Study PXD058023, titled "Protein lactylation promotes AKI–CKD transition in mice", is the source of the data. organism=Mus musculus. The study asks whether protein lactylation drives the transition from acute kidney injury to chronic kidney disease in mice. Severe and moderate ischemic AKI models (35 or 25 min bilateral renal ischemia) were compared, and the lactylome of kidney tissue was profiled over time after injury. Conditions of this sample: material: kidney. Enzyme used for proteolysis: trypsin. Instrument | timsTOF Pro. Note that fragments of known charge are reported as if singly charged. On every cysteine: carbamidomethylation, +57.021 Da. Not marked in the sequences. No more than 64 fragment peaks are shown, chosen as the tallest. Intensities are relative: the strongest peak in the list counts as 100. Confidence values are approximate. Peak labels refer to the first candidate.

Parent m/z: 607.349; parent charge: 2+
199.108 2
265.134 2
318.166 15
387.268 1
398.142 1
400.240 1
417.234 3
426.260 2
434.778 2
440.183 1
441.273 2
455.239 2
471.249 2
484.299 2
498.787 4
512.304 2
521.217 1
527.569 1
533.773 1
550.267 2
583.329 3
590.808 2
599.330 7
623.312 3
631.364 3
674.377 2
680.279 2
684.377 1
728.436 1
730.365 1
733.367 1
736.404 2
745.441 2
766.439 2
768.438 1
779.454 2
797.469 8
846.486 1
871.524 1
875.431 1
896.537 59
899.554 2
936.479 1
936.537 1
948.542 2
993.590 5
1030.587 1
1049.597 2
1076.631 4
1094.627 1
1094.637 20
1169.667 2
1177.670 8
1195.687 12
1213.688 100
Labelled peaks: p = 1213.688, b7 = 896.537, b9 = 1094.637, y3 = 318.166, b6 = 797.469, b8 = 993.590, b9-H2O = 1076.631, y5 = 631.364, y4 = 417.234, y8 = 948.542, b6-H2O = 779.454, internal HFGI = 455.239
Interpretation: KHFGIK(+86.04)VPTT (good, 90%)
Modifications: hydroxyisobutyrylation on K6 | Molecular formula: C57H92N14O15 | Source protein: Mitochondrial dicarboxylate carrier (Slc25a10, Q9QZD8) | Species: Mus musculus | Order taken from the database: K1-H2, F3-I5